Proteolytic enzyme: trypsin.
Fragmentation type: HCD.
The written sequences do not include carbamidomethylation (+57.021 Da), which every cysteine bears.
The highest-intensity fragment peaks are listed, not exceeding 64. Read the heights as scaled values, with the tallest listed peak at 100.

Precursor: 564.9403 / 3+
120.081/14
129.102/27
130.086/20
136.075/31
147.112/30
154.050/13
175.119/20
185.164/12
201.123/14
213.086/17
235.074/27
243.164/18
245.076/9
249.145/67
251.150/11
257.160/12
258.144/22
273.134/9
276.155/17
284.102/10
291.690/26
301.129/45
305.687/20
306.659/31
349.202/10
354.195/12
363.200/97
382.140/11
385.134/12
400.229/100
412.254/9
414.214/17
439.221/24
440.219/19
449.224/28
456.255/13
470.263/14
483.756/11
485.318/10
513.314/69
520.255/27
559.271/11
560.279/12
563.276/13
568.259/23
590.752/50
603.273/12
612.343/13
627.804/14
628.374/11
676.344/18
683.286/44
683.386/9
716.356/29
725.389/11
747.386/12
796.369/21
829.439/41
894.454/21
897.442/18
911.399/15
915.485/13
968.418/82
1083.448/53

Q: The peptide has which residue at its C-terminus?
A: Lysine (K)

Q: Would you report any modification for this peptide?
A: Affirmative: deamidation on N6.

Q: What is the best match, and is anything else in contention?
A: RKDLPN[+0.9840]GDIDEYEK (confidence 0.99)

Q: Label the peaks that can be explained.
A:
129.102	y1-H2O
130.086	y1-NH3
136.075	imm Y
147.112	y1
213.086	PN[+0.9840] internal
245.076	DE internal
257.160	b4++
258.144	y2-H2O
276.155	y2
305.687	b5++
354.195	b6-H2O++
363.200	b6++
385.134	PN[+0.9840]GD internal
400.229	b3
439.221	y3
440.219	b8-H2O++
449.224	b8++
485.318	a4
513.314	b4
563.276	b10++
568.259	y4
590.752	y10++
627.804	b11++
683.286	y5
725.389	b6
796.369	y6
897.442	b8
911.399	y7
968.418	y8
1083.448	y9

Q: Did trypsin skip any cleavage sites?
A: Yes; the enzyme missed 2, after R1 and K2.

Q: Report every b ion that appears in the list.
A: b3, b4, b5, b6, b8, b10 and b11.